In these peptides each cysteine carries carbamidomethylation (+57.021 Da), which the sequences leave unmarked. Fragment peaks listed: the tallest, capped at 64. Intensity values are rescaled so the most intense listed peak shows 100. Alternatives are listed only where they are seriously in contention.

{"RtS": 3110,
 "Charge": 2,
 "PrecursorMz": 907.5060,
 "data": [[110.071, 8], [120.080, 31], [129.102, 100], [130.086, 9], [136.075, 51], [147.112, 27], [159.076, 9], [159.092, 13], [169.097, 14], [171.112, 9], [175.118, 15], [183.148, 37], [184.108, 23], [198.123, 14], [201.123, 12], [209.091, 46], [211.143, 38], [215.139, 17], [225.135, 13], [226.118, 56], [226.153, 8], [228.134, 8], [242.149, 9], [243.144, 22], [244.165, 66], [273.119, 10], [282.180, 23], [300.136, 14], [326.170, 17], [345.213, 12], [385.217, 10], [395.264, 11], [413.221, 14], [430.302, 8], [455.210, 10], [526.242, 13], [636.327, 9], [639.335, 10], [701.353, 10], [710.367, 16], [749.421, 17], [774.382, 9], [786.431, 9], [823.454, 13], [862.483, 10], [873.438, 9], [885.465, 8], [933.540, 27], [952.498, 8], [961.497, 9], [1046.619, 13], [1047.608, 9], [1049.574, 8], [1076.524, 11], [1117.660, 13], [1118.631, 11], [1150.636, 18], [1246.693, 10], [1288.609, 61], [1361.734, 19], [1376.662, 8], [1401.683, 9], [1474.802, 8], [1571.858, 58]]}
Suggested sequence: NKPLDEALAILQYTPK (confidence 0.99)
Calculated monoisotopic mass: 1812.9985 Da; Precursor mass error: -0.6 ppm; Bond coverage: 13 of 15; Precursor neutral mass: 1812.997 Da
Peaks accounted for: [(129.102, "y1-H2O"), (130.086, "y1-NH3"), (136.075, "Imm-Y"), (147.112, "y1"), (225.135, "b2-H2O"), (226.118, "b2-NH3"), (226.153, "y2-H2O"), (243.144, "b2"), (244.165, "y2"), (326.170, "PLD internal"), (345.213, "y3"), (455.210, "PLDE internal"), (636.327, "y5"), (639.335, "PLDEAL internal"), (749.421, "y6"), (786.431, "y14(2+)"), (933.540, "y8"), (952.498, "b9"), (1046.619, "y9"), (1117.660, "y10"), (1246.693, "y11"), (1361.734, "y12"), (1474.802, "y13"), (1571.858, "y14")]

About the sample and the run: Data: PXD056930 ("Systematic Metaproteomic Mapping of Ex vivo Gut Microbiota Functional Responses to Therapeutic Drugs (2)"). Sample conditions: organism: human gut metagenome; material: feces (ex vivo cultured gut microbiota). Enzyme: trypsin. Data were collected with HCD fragmentation on Orbitrap Exploris 480.